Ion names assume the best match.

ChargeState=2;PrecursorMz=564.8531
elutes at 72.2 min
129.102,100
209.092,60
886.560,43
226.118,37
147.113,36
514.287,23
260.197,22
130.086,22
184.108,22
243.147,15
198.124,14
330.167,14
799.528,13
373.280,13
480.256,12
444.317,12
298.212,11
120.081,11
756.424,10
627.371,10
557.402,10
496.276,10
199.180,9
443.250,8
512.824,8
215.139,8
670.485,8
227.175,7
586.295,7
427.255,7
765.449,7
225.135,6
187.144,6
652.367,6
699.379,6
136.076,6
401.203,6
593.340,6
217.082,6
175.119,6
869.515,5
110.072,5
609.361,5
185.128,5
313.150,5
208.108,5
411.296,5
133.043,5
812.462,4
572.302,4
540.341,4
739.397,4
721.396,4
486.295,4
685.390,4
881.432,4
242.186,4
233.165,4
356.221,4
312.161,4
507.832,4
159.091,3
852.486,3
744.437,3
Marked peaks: {"147.113": "y1", "260.197": "y2", "373.280": "y3", "444.317": "y4", "557.402": "y5", "670.485": "y6", "799.528": "y7", "886.560": "y8", "507.832": "y9++", "243.147": "b2", "572.302": "b5", "685.390": "b6", "756.424": "b7", "869.515": "b8", "129.102": "y1-H2O", "130.086": "y1-NH3", "242.186": "y2-H2O", "225.135": "b2-H2O", "226.118": "b2-NH3", "313.150": "b3-NH3", "739.397": "b7-NH3", "852.486": "b8-NH3", "298.212": "ILA internal", "330.167": "SEI internal", "356.221": "EIL internal", "411.296": "ILAL internal", "427.255": "EILA internal", "443.250": "SEIL internal"}
Best candidate: NKSEILALLK
Estimated confidence: 0.99
Could also be: nothing close
Modified residues: none; Precursor error: +0.2 ppm; Share of listed intensity explained: 58%; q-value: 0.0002

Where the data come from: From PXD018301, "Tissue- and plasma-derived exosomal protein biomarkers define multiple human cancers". Species in the dataset: Homo sapiens and Mus musculus. Conditions of this sample: strain: Pan02 (pancreatic cancer cell line); material: exosomes from cell culture supernatant; extract: sequential ultracentrifugation, tryptic digest. Enzyme: trypsin. Method used for fragmentation: HCD.